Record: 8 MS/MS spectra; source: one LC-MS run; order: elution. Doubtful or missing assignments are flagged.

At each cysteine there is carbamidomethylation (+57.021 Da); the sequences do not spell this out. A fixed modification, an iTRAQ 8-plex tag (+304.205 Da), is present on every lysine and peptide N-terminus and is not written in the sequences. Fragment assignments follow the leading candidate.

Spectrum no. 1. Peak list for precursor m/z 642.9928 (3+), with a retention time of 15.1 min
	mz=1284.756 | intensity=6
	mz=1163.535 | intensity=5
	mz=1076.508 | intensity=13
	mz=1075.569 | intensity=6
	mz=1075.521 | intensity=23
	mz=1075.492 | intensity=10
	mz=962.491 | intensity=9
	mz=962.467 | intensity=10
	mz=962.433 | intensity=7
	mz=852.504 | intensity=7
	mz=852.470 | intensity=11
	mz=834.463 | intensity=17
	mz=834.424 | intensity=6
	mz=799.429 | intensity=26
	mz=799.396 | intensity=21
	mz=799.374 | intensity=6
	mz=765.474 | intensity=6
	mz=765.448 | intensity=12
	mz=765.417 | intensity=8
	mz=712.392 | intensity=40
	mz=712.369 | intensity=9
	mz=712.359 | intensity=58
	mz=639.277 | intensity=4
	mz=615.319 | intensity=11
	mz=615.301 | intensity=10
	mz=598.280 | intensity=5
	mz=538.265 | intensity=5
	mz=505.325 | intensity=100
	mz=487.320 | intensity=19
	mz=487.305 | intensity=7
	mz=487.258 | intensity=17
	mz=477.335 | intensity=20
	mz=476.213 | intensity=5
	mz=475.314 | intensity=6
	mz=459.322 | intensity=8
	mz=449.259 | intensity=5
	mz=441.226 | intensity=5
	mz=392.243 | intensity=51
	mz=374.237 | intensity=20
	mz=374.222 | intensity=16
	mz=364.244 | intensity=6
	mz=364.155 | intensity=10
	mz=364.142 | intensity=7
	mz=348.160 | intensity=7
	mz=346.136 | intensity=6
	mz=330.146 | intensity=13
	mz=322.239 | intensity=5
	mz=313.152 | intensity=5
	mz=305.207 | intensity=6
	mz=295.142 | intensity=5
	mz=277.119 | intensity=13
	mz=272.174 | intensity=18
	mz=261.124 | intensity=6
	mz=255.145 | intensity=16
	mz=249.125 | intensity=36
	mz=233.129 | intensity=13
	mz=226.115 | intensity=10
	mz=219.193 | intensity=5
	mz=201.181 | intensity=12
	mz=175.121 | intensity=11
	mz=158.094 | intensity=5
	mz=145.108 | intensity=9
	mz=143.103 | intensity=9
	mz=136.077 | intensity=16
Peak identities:
175.121,y1
272.174,y2
487.258,y4
615.319,y5
712.369,y6
799.396,y7
962.467,y8
1075.521,y9
538.265,y9²⁺
392.243,b1
505.325,b2
765.448,b4
852.470,b5
158.094,y1-NH3
255.145,y2-NH3
487.320,b2-H2O
834.463,b5-H2O
364.244,a1
477.335,a2
233.129,int(PY-CO)
249.125,int(P[Oxidation]Y-CO)
261.124,int(PY)
277.119,int(P[Oxidation]Y)
295.142,int(SPQ-H2O)
313.152,int(SPQ)
476.213,int(YSPQ)
136.077,Y immonium
ID: SLPYSP[Oxidation]YSPQSQPR
Est. probability: 0.90

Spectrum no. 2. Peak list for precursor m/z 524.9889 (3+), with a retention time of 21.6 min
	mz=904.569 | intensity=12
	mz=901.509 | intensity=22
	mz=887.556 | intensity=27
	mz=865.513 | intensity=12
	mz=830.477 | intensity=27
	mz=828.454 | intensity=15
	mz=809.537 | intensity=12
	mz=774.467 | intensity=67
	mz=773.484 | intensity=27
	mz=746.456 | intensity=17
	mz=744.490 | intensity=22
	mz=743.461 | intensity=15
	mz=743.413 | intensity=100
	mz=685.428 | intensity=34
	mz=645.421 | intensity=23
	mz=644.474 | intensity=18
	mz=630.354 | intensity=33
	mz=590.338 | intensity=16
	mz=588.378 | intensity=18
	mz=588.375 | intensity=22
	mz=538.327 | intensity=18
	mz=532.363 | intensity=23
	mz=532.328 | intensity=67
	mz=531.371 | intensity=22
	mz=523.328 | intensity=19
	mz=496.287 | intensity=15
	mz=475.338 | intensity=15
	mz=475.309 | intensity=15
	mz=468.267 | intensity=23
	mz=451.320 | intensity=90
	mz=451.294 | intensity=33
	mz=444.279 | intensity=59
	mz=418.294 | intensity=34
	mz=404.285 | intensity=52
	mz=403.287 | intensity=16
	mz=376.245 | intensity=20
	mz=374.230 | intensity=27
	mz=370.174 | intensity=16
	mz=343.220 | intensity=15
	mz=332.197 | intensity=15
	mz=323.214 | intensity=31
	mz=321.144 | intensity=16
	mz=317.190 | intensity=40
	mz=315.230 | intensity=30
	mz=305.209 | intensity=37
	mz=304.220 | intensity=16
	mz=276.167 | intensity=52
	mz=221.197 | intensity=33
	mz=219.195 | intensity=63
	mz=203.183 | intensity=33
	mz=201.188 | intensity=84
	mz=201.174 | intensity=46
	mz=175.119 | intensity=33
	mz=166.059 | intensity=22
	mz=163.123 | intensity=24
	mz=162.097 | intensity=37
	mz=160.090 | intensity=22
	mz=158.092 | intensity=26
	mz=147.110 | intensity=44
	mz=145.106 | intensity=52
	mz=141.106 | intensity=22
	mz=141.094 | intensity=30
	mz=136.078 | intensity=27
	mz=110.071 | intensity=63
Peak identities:
451.320,y1
588.378,y2
685.428,y3
343.220,y3²⁺
404.285,b1
645.421,b4
774.467,b5
887.556,b6
110.071,H immonium
ID: VAGIELPHK isolated at M+1
Est. probability: 0.99

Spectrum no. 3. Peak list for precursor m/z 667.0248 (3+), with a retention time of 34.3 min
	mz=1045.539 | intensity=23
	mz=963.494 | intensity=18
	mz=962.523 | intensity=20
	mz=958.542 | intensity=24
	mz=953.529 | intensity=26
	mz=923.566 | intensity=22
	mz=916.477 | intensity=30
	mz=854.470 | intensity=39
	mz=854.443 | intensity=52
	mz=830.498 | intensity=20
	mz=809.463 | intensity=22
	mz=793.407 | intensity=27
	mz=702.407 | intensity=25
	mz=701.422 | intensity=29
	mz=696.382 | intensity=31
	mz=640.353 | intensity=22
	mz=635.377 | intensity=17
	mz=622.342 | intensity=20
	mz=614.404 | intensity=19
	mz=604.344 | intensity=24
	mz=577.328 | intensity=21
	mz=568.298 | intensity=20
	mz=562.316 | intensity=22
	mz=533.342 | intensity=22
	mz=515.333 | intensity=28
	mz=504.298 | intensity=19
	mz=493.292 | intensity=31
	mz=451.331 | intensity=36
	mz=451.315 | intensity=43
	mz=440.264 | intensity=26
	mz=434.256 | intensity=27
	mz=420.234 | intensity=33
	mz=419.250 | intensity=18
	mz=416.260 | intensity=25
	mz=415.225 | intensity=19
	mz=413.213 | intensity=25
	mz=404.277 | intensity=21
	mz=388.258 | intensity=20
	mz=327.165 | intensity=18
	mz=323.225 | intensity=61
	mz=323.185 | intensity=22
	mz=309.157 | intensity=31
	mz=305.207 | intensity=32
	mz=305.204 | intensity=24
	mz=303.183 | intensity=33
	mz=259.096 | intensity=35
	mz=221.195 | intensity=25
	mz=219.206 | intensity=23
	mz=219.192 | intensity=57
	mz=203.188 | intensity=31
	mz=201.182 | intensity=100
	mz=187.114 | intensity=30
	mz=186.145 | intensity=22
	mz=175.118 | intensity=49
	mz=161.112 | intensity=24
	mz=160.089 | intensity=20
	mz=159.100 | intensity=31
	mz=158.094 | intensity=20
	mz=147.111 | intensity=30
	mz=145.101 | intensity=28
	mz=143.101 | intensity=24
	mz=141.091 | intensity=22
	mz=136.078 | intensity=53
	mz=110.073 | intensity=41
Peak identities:
175.118,y1
303.183,y3
416.260,y4
515.333,y5
614.404,y6
701.422,y7
958.542,y9
493.292,b2
640.353,b3
854.443,b5
953.529,b6
158.094,y1-NH3
622.342,b3-H2O
ID: TSFVDVSQESVVLGAR isolated at M+1
Est. probability: 0.98

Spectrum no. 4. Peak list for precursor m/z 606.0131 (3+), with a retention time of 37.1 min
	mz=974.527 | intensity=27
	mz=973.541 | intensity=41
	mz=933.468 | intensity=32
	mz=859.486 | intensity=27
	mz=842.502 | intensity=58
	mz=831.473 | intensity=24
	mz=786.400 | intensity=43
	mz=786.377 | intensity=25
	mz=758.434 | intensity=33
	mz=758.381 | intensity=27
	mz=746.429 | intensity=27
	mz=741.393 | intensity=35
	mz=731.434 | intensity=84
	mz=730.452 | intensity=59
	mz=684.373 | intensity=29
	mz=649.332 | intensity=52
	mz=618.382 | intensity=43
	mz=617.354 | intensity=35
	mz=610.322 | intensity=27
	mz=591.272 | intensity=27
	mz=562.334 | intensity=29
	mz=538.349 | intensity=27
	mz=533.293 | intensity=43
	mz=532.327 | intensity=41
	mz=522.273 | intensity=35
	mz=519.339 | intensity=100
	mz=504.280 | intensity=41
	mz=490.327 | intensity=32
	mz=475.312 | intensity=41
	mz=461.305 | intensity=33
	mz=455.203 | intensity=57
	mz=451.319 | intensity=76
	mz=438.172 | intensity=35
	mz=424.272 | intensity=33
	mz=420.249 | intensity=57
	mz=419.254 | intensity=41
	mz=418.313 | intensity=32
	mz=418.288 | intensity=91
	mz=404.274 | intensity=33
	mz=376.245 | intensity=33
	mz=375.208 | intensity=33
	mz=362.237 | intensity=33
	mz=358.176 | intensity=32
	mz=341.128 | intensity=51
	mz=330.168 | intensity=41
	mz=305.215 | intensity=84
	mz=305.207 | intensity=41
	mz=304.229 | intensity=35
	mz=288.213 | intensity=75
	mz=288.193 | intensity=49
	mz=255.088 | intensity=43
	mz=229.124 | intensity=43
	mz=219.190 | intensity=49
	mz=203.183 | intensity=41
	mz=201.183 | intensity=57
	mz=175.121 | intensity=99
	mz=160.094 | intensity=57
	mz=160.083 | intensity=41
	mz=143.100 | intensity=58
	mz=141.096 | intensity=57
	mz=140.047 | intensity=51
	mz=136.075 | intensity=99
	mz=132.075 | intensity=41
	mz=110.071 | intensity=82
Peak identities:
175.121,y1
504.280,y4
617.354,y5
730.452,y6
519.339,b2
731.434,b4
859.486,b5
973.541,b6
305.215,cleaved tag
ID: ITPN[Deamidated]QNIILTDIR
Est. probability: 0.95

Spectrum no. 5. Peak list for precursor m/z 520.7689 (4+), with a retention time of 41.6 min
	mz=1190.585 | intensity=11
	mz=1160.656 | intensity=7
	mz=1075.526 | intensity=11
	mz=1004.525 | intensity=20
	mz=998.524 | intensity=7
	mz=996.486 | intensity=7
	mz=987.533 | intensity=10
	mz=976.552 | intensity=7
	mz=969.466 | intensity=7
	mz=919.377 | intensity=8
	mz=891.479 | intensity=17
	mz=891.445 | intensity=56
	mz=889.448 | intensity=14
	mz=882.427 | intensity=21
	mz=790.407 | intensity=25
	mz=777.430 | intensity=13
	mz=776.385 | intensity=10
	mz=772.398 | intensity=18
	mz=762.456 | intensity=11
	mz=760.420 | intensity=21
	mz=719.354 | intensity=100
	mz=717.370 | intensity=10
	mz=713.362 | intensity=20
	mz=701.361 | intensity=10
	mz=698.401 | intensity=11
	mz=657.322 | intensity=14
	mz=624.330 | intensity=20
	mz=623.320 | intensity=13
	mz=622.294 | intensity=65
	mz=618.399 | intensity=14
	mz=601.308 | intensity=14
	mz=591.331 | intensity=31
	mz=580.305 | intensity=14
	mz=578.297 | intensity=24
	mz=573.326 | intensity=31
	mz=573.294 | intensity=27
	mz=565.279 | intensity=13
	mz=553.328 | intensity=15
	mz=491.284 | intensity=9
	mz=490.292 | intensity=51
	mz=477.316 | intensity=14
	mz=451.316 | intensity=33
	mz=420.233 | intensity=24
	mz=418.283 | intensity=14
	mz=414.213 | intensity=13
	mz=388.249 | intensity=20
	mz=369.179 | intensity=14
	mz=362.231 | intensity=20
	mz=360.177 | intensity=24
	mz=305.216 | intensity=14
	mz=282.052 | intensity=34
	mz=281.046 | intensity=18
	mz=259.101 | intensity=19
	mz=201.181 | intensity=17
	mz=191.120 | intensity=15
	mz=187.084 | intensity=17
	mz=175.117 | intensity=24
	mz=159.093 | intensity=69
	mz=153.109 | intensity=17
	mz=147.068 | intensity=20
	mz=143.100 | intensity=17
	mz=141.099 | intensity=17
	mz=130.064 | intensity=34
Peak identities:
175.117,y1
565.279,y5
622.294,y6
719.354,y7
360.177,y7²⁺
889.448,y9
1075.526,y10
362.231,b1
490.292,b2
591.331,b3
777.430,b4
891.479,b5
1004.525,b6
573.326,b3-H2O
987.533,b6-NH3
976.552,a6
414.213,int(WNL)
159.093,W immonium
ID: GQTWNLWVAPGTTMGR isolated at M+1
Est. probability: 0.50
Other possibilities: GQTWNIWVAPGTTMGR isolated at M+1, 0.50

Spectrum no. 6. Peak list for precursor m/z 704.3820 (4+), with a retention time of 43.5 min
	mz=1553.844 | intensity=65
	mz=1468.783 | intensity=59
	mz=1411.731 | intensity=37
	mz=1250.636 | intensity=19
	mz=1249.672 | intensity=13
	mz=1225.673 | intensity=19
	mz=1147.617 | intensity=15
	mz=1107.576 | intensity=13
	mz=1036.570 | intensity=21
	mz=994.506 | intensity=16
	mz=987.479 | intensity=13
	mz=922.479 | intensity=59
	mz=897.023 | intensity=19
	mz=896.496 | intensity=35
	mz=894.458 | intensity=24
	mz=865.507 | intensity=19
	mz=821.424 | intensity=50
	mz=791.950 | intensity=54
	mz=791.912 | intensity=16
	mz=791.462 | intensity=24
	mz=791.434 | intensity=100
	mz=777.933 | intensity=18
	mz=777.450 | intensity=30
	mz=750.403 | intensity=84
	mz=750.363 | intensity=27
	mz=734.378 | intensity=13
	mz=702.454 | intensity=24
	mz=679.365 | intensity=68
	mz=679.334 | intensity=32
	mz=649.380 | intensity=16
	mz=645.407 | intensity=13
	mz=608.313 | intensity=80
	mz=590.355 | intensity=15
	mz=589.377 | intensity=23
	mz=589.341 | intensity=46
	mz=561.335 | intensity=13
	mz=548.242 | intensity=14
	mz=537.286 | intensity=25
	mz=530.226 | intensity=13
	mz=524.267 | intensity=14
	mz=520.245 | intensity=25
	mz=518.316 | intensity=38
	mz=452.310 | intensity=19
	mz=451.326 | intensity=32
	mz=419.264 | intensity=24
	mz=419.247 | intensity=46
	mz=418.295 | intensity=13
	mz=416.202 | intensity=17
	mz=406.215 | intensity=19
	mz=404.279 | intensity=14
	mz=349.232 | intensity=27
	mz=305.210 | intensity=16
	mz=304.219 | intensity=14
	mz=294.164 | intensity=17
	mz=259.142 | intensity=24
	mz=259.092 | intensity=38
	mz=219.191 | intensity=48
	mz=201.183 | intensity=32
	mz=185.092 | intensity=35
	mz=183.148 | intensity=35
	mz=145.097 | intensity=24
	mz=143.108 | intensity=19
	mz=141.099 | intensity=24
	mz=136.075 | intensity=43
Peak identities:
537.286,y4
608.313,y5
679.365,y6
750.403,y7
821.424,y8
922.479,y9
419.247,b1
518.316,b2
702.454,b4
865.507,b5
1468.783,b10
791.434,b11²⁺
896.496,b13²⁺
259.142,y2-NH3
406.215,y3-NH3
520.245,y4-NH3
136.075,Y immonium
305.210,cleaved tag
ID: NVALYQFRN[Deamidated]GIPLTTAAAANFTR
Est. probability: 0.95

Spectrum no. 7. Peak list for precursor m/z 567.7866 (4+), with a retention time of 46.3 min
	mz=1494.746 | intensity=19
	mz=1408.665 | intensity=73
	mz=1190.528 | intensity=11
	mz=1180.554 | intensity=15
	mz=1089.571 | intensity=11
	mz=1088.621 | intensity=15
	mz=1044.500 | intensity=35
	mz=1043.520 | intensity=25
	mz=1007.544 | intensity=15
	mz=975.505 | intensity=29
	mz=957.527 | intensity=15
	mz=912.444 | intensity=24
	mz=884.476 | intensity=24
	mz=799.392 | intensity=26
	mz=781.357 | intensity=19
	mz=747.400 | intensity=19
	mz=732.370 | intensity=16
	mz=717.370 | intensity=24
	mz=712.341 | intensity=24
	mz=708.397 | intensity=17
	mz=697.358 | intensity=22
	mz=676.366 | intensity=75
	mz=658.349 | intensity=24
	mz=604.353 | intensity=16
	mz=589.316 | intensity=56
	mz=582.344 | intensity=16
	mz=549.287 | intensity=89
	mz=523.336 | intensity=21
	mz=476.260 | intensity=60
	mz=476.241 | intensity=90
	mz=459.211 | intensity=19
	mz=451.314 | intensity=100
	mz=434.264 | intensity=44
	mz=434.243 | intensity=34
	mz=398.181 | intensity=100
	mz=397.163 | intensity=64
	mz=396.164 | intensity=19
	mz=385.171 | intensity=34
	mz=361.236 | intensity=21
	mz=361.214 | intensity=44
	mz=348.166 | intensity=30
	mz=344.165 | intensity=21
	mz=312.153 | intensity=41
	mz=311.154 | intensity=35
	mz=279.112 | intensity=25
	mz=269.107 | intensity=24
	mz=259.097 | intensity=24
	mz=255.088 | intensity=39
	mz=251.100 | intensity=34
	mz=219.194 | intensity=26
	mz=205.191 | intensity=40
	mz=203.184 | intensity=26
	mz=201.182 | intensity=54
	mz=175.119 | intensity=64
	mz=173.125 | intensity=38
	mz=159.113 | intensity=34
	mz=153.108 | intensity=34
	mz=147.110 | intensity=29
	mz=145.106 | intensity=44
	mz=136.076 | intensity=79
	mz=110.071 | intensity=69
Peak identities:
175.119,y1
361.214,y3
476.241,y4
589.316,y5
676.366,y6
747.400,y7
975.505,y9
549.287,b2
712.341,b3
799.392,b4
912.444,b5
1043.520,b6
1180.554,b7
1408.665,b9
459.211,y4-NH3
658.349,y6-H2O
781.357,b4-H2O
110.071,H immonium
136.076,Y immonium
ID: EN[Deamidated]YSIMHLDLASLDSVR
Est. probability: 0.98

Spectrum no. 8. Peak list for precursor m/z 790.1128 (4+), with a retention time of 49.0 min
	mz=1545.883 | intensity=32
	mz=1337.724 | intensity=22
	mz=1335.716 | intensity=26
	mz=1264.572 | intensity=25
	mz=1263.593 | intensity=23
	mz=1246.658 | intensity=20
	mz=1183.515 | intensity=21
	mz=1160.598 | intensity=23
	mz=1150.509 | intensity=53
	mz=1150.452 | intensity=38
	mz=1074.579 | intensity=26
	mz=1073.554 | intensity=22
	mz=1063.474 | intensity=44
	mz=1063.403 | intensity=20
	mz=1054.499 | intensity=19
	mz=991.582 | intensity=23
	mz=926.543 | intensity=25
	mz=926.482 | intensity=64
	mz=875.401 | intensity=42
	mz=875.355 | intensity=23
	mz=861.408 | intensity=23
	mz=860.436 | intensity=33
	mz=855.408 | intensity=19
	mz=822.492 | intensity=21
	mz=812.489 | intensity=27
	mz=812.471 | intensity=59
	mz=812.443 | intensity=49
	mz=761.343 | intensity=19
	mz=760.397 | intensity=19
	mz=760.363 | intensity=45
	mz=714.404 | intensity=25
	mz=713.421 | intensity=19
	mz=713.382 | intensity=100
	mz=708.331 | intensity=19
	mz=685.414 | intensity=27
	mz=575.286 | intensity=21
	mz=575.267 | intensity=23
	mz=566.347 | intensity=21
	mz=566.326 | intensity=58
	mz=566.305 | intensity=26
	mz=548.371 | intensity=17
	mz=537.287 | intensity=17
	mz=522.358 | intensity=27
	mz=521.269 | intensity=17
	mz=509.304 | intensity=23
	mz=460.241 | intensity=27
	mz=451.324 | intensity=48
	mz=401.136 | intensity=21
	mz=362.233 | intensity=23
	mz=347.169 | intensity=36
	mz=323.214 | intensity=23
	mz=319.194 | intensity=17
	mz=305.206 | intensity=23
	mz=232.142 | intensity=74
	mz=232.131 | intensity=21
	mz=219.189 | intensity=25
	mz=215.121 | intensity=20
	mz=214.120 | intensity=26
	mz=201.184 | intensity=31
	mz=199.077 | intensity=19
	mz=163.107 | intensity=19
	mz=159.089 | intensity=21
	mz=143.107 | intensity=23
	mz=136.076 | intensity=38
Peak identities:
232.142,y2
347.169,y3
575.286,y5
760.363,y7
875.401,y8
362.233,b1
509.304,b2
566.326,b3
713.382,b4
812.471,b5
1073.554,b7
1160.598,b8
ID: GFGFVNFSSDESASSALSGMDGQDLN[Deamidated]GR
Est. probability: 0.90

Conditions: Organism of origin: Arachis hypogaea. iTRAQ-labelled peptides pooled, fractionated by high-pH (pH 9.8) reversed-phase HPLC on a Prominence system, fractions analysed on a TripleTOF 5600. The sample: run type: fraction series; material: shell; extract: high-pH reversed-phase peptide fraction; itraq channels: mixed treatment conditions. Proteolytic enzyme: trypsin. Instrument of acquisition: TripleTOF 5600.